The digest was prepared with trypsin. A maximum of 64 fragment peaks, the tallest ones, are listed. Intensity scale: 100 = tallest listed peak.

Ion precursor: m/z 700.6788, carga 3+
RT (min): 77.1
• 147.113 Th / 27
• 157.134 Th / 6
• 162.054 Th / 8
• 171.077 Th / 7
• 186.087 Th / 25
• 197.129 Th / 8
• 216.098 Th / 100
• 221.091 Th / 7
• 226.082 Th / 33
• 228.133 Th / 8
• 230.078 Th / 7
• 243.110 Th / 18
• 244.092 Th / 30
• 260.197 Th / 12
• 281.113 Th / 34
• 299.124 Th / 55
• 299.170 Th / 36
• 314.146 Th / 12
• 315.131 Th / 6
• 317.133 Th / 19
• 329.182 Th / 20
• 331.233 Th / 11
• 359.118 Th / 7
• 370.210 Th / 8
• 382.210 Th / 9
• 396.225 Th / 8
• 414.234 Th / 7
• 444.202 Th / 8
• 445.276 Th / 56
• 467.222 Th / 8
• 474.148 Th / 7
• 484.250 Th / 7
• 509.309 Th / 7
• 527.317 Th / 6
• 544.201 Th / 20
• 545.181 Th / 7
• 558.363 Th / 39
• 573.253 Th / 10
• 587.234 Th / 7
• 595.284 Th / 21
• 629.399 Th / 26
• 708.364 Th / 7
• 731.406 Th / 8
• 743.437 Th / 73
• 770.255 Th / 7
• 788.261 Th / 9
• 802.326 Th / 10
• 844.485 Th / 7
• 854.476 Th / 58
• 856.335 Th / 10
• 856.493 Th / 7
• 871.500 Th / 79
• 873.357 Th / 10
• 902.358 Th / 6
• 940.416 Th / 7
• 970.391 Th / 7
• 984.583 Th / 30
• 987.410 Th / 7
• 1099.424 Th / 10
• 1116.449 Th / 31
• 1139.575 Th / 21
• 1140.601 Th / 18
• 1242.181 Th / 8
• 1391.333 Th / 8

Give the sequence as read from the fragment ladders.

The precursor at m/z 700.6788 with charge 3+ has a neutral mass of 2099.015 Da.

y series (read from the C-terminus; start 19.018, water plus a proton):
y1 147.113: +128.095 = K
y2 260.197: +113.084 = L/I
y3 331.233: +71.036 = A
y4 445.276: +114.043 = N
y5 558.363: +113.087 = L/I
y6 629.399: +71.036 = A
y7 743.437: +114.038 = N
y8 871.500: +128.063 = Q
y9 984.583: +113.083 = L/I
Last y ion to MH+: 1115.44 = a gap, left open

b ladder as read from the N-terminus, with a proton (1.007) as the base:
b2 216.098: +215.091 = a mass that would fit N + T, or Q + S
b3 329.182: +113.084 = L/I
b4 444.202: +115.020 = perhaps D
b5 573.253: +129.051 = E
b7 802.326: +229.073 = a mass that would fit D + N
b8 873.357: +71.031 = A
b9 987.410: +114.053 = N
b10 1116.449: +129.039 = E

These steps get as far as [215.091 Da]L[115.020 Da]E[229.073 Da]ANELQNALNALK, leaving the gaps open. Leu and Ile weigh the same, so both are written L.

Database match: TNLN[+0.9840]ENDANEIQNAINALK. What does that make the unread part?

215.091 Da is TN, whose residues add up to 215.091.
115.020 Da is N[+0.9840], whose residues add up to 115.027.
229.073 Da is ND, whose residues add up to 229.070.
Total: 2099.013 Da calculated, 2099.015 Da from the precursor.

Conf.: probable
Alternatives: TNLNEN[+0.9840]DANEIQNAINALK - outside chance
Peaks accounted for under the best match:
m/z 216.098: b2
m/z 871.500: y8
m/z 743.437: y7
m/z 854.476: y8-NH3
m/z 445.276: y4
m/z 558.363: y5
m/z 299.170: NAI internal
m/z 226.082: EN-H2O internal
m/z 1116.449: b10
m/z 244.092: EN internal
m/z 984.583: y9
m/z 147.113: y1
m/z 629.399: y6
m/z 186.087: AN internal
m/z 329.182: b3
m/z 243.110: QN internal
m/z 260.197: y2
m/z 314.146: QNA internal
m/z 331.233: y3
m/z 1099.424: b10-NH3
m/z 573.253: b5
m/z 873.357: b8
m/z 856.335: b8-NH3
m/z 802.326: b7
m/z 444.202: b4
m/z 370.210: AINA internal
m/z 228.133: NL internal
m/z 230.078: ND internal
m/z 987.410: b9
m/z 359.118: N[+0.9840]EN internal
m/z 474.148: N[+0.9840]END internal
m/z 315.131: ANE internal